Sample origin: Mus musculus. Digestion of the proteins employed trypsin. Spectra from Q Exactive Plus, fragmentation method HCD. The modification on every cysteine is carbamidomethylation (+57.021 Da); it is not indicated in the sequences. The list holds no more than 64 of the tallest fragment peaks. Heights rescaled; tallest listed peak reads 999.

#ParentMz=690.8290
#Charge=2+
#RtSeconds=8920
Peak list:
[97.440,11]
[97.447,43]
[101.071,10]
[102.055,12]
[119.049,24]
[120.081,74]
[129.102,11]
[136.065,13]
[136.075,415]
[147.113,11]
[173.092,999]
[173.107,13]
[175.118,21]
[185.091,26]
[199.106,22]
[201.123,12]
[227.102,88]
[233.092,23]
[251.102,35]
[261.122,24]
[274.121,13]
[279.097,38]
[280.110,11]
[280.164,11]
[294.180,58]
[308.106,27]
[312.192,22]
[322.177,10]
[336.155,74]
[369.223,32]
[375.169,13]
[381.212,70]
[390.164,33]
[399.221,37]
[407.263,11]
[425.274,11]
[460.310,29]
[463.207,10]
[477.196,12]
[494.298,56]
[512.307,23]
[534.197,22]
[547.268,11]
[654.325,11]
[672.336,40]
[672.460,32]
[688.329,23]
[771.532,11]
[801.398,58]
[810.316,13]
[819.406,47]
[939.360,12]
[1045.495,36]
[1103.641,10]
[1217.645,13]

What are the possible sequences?
SPLTICFPEYPG
Certainty: 99%
Could also be: none

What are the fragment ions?
102.055 E immonium, 120.081 F immonium, 136.075 Y immonium, 173.092 y2, 185.091 b2, 199.106 internal-PE-CO, 227.102 internal-PE, 261.122 internal-YP, 274.121 internal-IC, 280.110 internal-CF-CO, 280.164 b3-H2O, 294.180 internal-PLT-H2O, 308.106 internal-CF, 312.192 internal-PLT, 336.155 y3, 375.169 internal-TIC, 381.212 b4-H2O, 390.164 internal-PEY, 399.221 b4, 425.274 internal-PLTI, 494.298 b5-H2O, 512.307 b5, 534.197 internal-CFPE, 654.325 b6-H2O, 672.336 b6, 801.398 b7-H2O, 819.406 b7, 1045.495 b9